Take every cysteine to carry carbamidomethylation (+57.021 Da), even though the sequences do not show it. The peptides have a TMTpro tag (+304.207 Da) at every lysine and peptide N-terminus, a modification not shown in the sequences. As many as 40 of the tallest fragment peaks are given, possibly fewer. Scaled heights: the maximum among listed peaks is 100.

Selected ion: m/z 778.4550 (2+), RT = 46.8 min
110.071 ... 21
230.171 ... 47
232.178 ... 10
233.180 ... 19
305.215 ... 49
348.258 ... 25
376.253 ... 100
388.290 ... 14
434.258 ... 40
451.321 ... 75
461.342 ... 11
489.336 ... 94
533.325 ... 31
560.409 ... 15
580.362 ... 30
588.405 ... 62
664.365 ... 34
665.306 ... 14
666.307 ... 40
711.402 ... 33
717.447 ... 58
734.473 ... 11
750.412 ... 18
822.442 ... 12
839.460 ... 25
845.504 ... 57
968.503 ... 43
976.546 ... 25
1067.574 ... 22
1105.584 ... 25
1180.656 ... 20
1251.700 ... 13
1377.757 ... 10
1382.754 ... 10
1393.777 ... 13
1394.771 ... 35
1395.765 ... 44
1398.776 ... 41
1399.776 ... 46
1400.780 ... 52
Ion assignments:
- 376.253: b1
- 489.336: b2
- 451.321: y1
- 588.405: b3
- 717.447: b4
- 845.504: b5
- 305.215: whole tag
- 968.503: y5
- 711.402: y3
- 580.362: y2
- 976.546: b6
- 1105.584: b7
- 839.460: y4
- 348.258: a1
- 1067.574: y6
- 1180.656: y7
- 560.409: a3
- 822.442: y4-NH3
- 461.342: a2
Proposed peptide: ALVEQMEK 99%
Mass error: +1.1 ppm; Share of listed intensity explained: 58%; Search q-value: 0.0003; Order not fixed by the main ion series: none

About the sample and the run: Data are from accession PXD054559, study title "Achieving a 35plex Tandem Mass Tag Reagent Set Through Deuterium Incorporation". The sample was sourced from Homo sapiens. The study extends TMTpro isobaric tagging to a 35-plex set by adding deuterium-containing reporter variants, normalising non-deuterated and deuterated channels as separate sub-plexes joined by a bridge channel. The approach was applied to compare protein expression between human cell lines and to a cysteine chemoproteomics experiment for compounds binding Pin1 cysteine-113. Recorded for this sample: material: cells. enzyme=trypsin. Note that fragmentation was by HCD.